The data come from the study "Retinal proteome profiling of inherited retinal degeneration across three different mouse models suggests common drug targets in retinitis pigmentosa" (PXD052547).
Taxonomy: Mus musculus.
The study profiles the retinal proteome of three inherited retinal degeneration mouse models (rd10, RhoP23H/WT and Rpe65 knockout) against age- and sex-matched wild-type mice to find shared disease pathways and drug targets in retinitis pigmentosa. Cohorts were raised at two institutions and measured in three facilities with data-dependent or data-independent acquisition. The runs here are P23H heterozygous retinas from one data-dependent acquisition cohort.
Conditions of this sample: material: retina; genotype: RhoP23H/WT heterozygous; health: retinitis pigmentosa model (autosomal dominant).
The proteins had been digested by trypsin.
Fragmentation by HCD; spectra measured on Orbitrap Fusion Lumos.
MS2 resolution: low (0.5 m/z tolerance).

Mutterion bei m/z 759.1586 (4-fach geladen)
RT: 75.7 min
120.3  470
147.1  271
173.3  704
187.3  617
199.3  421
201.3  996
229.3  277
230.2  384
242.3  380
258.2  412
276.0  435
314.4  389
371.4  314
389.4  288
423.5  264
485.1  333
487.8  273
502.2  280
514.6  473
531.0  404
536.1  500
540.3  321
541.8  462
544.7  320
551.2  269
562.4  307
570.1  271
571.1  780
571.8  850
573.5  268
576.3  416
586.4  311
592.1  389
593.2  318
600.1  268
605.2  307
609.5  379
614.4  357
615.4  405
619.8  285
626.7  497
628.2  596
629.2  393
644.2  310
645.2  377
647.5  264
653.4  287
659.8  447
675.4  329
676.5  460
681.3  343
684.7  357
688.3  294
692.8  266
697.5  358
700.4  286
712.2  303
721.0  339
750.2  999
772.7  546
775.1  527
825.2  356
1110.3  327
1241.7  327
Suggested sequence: SIIQEFPEITILTTEVHPVAPTHFGQ[Deamidated]K (moderate); else SIIQEFPEITILTTEVHPVAPTHFGQK selected as M+1 (very weak)
The extra dalton could be deamidation or an isotope peak.
Annotation for the first candidate: {"120.3": "imm F", "147.1": "y(1)", "201.3": "b(2)", "258.2": "y(2)-H2O", "276.0": "y(2)", "314.4": "b(3)", "659.8": "y(18)^3 or y(12)^2", "692.8": "b(12)^2", "697.5": "y(19)^3", "700.4": "b(6)-H2O or y(6)-H2O", "775.1": "y(14)^2", "1110.3": "y(20)^2 or b(20)^2"}